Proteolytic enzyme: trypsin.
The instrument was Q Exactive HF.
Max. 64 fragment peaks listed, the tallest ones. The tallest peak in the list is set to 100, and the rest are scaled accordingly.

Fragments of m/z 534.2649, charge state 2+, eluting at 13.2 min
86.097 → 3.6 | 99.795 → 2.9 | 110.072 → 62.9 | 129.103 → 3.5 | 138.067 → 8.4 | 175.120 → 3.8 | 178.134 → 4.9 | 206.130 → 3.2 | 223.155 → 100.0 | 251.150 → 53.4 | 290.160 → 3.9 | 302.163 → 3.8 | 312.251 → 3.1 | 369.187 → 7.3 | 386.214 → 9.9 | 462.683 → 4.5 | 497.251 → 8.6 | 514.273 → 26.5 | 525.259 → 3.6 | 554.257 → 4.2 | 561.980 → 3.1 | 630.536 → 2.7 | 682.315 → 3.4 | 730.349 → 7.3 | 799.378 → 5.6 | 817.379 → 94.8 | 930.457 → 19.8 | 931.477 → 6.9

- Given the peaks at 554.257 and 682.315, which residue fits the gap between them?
  Subtraction gives 128.058, which matches the residue mass of glutamine (Q) (128.059).

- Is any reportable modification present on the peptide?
  No, there is none to report.

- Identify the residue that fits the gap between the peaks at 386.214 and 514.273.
  Measured gap 128.059 versus residue mass 128.059: a match to glutamine (Q).

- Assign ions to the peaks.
  175.120 y1+ | 386.214 y4+ | 514.273 y5+ | 730.349 y7+ | 817.379 y8+ | 930.457 y9+ | 251.150 b2+ | 554.257 b5+ | 682.315 b6+ | 369.187 y4-NH3+ | 497.251 y5-NH3+ | 223.155 a2+ | 525.259 prec-H2O++ | 86.097 imm(L/I) | 110.072 imm(H)

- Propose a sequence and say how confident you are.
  {"HISTDQPGGR": "firm, 99%"}

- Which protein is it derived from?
  GTP cyclohydrolase 1 type 2 homolog (BATR1942_10895, A0ABM5LZ70), residues 78 to 87.

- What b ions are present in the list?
  b2, b5 and b6.

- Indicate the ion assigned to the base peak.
  The identity of the m/z 223.155 peak is a2+: the first 2 residues (HI), charge 1+, minus CO.